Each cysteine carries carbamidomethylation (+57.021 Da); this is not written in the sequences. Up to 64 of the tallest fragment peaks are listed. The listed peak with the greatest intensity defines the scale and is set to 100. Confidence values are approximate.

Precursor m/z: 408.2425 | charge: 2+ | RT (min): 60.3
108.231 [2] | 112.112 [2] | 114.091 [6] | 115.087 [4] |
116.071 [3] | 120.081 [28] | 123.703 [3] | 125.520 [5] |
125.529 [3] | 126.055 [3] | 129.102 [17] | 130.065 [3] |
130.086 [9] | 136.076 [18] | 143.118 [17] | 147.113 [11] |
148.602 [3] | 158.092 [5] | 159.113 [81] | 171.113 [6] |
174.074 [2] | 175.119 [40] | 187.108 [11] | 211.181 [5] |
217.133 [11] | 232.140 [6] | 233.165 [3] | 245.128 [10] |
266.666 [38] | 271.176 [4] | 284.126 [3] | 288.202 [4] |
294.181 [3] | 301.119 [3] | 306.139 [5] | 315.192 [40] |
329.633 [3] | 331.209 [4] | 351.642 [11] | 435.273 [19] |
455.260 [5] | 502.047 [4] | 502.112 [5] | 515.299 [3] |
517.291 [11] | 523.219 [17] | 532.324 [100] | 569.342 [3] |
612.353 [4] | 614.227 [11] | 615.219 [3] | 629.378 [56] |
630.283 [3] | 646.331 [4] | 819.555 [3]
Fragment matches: 175.119 is y1 +R, 288.202 is y2 +L, 435.273 is y3 +F, 532.324 is y4 +P, 266.666 is y4++, 629.378 is y5 +P, 315.192 is y5++, 187.108 is b2 +SV, 158.092 is y1-NH3, 271.176 is y2-NH3, 515.299 is y4-NH3, 612.353 is y5-NH3, 159.113 is a2, 217.133 is int PF-CO, 245.128 is int PF, 294.181 is int VPP, 120.081 is Imm-F
Sequence: SVPPFLR (0.99)
Elemental formula: C39H62N10O9
Precursor error: +0.4 ppm
Share of listed intensity explained: 67%
Bond coverage: 5 of 6
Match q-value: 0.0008
From protein: Chitinase-3-like protein 1 (CHI3L1, P36222)
Position in protein: 122-128
Species: Homo sapiens
Precursor neutral mass: 814.470 Da
Order not shown by the fragments: S1-V2

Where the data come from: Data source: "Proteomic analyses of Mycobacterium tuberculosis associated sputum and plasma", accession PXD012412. The study's record names Mycobacterium tuberculosis and Homo sapiens. Conditions of this sample: extract: FASP tryptic digest. Digested with trypsin. The mass spectrometer used was Q Exactive, with HCD as the fragmentation method.